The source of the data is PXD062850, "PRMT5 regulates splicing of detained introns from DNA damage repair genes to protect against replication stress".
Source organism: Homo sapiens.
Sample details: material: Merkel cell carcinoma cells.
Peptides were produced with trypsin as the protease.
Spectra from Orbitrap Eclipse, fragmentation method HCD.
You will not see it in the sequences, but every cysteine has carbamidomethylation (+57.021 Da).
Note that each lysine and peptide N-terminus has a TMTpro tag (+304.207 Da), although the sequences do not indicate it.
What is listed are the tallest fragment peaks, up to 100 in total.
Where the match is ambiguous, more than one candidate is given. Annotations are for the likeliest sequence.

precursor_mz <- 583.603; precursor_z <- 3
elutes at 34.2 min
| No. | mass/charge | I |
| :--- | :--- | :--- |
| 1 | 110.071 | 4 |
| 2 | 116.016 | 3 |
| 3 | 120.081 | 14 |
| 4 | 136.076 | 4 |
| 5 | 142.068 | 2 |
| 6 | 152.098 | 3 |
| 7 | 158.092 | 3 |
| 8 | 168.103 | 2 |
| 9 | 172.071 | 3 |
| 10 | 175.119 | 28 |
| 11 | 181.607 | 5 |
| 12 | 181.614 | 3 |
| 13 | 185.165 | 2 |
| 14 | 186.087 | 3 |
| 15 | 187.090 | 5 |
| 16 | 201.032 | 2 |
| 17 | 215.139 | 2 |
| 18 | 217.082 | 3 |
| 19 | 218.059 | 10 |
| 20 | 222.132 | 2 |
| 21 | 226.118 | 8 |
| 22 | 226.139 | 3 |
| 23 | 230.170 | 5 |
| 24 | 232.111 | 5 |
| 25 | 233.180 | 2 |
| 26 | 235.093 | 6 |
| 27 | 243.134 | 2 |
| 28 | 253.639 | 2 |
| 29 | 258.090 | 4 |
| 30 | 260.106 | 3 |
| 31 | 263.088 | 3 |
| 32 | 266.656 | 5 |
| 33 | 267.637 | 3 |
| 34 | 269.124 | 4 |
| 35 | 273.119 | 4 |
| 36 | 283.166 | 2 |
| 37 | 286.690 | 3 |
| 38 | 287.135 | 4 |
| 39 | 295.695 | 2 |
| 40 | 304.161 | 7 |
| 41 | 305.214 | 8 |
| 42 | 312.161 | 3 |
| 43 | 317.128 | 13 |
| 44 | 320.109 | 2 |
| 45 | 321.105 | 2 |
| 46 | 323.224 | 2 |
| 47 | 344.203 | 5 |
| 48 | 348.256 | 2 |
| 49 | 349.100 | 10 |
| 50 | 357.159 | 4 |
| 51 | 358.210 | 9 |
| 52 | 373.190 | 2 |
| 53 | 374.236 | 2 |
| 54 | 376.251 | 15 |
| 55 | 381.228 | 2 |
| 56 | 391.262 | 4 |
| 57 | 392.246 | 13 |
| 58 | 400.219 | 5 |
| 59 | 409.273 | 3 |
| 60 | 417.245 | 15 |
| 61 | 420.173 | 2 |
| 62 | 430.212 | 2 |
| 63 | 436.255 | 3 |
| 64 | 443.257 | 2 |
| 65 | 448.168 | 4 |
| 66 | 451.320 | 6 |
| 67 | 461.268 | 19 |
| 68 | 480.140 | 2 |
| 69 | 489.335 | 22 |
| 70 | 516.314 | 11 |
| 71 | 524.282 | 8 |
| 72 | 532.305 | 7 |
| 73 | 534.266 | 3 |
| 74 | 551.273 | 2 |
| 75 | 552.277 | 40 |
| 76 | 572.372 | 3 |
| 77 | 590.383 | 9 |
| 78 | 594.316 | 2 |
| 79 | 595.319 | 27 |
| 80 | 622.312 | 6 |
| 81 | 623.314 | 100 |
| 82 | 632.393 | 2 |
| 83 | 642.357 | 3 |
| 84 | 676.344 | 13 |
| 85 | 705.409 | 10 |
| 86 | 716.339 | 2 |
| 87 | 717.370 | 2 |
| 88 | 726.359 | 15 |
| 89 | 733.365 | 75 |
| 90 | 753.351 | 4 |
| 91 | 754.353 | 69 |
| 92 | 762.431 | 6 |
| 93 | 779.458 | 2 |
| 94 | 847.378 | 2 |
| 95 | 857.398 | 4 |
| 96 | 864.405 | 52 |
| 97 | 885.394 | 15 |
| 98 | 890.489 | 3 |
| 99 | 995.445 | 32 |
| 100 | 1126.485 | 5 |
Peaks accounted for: 175.119 (y1); 304.161 (y2); 417.245 (y3); 516.314 (y4); 676.344 (y5); 733.365 (y6); 864.405 (y7); 995.445 (y8); 1126.485 (y9); 392.246 (b1); 552.277 (b2); 623.314 (b3); 754.353 (b4); 885.394 (b5); 158.092 (y1-NH3); 287.135 (y2-NH3); 400.219 (y3-NH3); 716.339 (y6-NH3); 847.378 (y7-NH3); 534.266 (b2-H2O); 524.282 (a2); 595.319 (a3); 726.359 (a4); 857.398 (a5); 215.139 (internal IE-CO); 218.059 (internal GC); 232.111 (internal CV-CO); 235.093 (internal MM-CO); 243.134 (internal IE); 260.106 (internal CV); 263.088 (internal MM); 317.128 (internal GCV); 320.109 (internal MMG); 349.100 (internal MGC); 373.190 (internal CVI); 430.212 (internal GCVI); 448.168 (internal MGCV); 480.140 (internal MMGC); 305.214 (cleaved tag)
Peptide matches:
#1 SCAMMMGCVIER (prob. 99%)
Calculated monoisotopic mass: 1747.7873 Da; Source protein: Large ribosomal subunit protein mL39 (MRPL39, Q9NYK5); Species: Homo sapiens; Precursor neutral mass: 1747.787 Da; Residues the ladder does not order: none